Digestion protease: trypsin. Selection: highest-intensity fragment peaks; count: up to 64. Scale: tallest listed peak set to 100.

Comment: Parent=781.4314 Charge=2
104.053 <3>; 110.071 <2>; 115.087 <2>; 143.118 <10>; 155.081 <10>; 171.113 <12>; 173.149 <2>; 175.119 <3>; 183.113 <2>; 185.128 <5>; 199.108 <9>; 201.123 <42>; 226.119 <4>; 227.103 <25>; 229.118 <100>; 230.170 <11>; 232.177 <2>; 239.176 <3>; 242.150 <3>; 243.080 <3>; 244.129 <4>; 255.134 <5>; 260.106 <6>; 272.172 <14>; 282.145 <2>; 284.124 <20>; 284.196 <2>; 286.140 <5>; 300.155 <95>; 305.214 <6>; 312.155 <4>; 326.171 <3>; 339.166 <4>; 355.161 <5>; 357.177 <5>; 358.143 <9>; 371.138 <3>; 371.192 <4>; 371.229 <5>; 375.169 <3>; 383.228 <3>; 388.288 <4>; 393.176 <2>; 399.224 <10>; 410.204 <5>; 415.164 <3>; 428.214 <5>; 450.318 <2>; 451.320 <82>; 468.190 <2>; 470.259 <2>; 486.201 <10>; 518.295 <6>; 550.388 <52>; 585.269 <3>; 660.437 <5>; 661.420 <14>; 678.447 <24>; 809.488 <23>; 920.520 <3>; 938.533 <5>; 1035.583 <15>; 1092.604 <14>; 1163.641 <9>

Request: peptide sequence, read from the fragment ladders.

The precursor appears at m/z 781.4314 with charge 2+; its neutral mass is 1560.848 Da.

The y series goes from the C-terminus, and its starting value is water plus a proton (19.018):
y1 451.320: +432.302 = K(+304.21)
y2 550.388: +99.068 = V
y3 678.447: +128.059 = Q
y4 809.488: +131.041 = M
y5 938.533: +129.045 = E
y6 1035.583: +97.050 = P
y7 1092.604: +57.021 = G
y8 1163.641: +71.037 = A
MH+ minus the last y ion: 398.21 = a gap that this step does not resolve

Here is the b series, read from the N-terminus and starting from a proton (1.007):
b2 229.118: +228.111 = a mass that would fit D + L/I, or E + V, or M + P
b3 300.155: +71.037 = A
b4 399.224: +99.069 = V
b5 470.259: +71.035 = A

Partial sequence: [gap 228.111]AVAGPEMQVK[+304.2071].

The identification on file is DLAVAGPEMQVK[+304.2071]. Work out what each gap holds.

The gap of 228.111 is DL, calculated 228.111.
Its calculated mass is 1560.851 Da, and the precursor gives 1560.848.

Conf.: near certain, 99%
Peak assignments:
| m/z | ion |
|---|---|
| 104.053 | imm. M |
| 143.118 | AV-CO internal |
| 155.081 | GP internal |
| 171.113 | AV internal |
| 185.128 | LA internal |
| 199.108 | PE-CO internal |
| 201.123 | a2 |
| 226.119 | AGP internal |
| 227.103 | PE internal |
| 229.118 | b2 |
| 242.150 | AVA internal |
| 260.106 | MQ internal |
| 282.145 | b3-H2O |
| 284.124 | GPE internal |
| 284.196 | LAV internal |
| 300.155 | b3 |
| 305.214 | intact tag |
| 355.161 | AGPE internal |
| 358.143 | PEM internal |
| 371.229 | a4 |
| 399.224 | b4 |
| 415.164 | GPEM internal |
| 451.320 | y1 |
| 470.259 | b5 |
| 486.201 | PEMQ internal |
| 518.295 | y6++ |
| 550.388 | y2 |
| 585.269 | PEMQV internal |
| 660.437 | y3-H2O |
| 661.420 | y3-NH3 |
| 678.447 | y3 |
| 809.488 | y4 |
| 920.520 | y5-H2O |
| 938.533 | y5 |
| 1035.583 | y6 |
| 1092.604 | y7 |
| 1163.641 | y8 |